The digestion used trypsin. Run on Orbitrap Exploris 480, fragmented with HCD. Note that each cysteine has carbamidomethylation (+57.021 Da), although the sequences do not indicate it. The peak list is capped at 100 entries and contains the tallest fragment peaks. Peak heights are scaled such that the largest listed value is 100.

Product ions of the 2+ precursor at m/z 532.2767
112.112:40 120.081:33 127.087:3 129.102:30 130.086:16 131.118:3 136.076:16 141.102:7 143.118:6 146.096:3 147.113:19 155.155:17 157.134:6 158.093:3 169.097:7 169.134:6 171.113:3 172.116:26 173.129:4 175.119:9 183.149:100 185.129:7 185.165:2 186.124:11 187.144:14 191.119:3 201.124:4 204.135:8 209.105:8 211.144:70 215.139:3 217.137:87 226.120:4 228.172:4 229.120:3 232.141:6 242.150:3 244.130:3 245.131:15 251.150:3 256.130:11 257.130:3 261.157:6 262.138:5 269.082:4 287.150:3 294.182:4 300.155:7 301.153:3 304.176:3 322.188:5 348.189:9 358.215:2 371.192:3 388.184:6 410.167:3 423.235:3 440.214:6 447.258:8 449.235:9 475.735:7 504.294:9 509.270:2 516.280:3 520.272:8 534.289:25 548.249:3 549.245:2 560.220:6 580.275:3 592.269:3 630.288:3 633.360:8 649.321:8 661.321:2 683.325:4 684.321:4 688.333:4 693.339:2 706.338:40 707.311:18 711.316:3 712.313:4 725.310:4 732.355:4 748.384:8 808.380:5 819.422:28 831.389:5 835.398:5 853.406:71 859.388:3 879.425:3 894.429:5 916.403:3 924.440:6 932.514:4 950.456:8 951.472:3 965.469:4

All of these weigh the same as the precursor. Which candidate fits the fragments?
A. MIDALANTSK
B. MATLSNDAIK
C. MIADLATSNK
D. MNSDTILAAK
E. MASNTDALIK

C, MIADLATSNK. Matched b and y ion counts: 7 for A, 2 for B, 10 for C, 2 for D and 2 for E.

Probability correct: 0.99
Annotated peaks: 129.102 [y_1-H2O], 130.086 [y_1-NH3], 147.113 [y_1], 217.137 [a_2], 244.130 [y_2-NH3], 245.131 [b_2], 261.157 [y_2], 300.155 [internal IAD], 348.189 [y_3], 371.192 [internal ADLA], 449.235 [y_4], 520.272 [y_5], 633.360 [y_6], 748.384 [y_7], 819.422 [y_8], 932.514 [y_9]